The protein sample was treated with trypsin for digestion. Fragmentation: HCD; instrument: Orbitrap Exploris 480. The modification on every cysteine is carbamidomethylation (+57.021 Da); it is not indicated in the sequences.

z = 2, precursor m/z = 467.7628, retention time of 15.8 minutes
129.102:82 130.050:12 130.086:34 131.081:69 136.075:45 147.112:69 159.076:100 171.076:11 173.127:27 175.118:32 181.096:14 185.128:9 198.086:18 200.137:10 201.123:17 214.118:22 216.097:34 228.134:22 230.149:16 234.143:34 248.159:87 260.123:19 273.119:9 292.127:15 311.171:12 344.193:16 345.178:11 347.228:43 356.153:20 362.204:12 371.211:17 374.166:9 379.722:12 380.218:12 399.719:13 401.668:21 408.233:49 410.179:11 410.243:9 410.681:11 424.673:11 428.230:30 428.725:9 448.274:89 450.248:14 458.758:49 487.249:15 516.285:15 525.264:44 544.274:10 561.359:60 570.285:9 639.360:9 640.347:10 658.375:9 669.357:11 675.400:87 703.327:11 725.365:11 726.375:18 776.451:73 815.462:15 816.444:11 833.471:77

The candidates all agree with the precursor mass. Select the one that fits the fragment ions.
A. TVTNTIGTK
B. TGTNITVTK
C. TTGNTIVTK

Answer: B
b and y ions matched: 4 for A, 12 for B and 8 for C.

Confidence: firm
Ion assignments:
129.10: y(1)-18
130.09: y(1)-17
131.08: a(2)
147.11: y(1)
159.08: b(2)
173.13: TV-28 internal
198.09: TN-18 internal
200.14: NI-28 internal
201.12: TV internal
216.10: TN internal
228.13: NI internal
230.15: y(2)-18
248.16: y(2)
260.12: b(3)
273.12: GTN internal
347.23: y(3)
356.15: b(4)-18
374.17: b(4)
379.72: y(7)-18^2+
380.22: y(7)-17^2+
408.23: y(8)-18^2+
448.27: y(4)
458.76: p-18^2+
487.25: b(5)
561.36: y(5)
570.29: b(6)-18
658.38: y(6)-17
669.36: b(7)-18
675.40: y(6)
776.45: y(7)
815.46: y(8)-18
816.44: y(8)-17
833.47: y(8)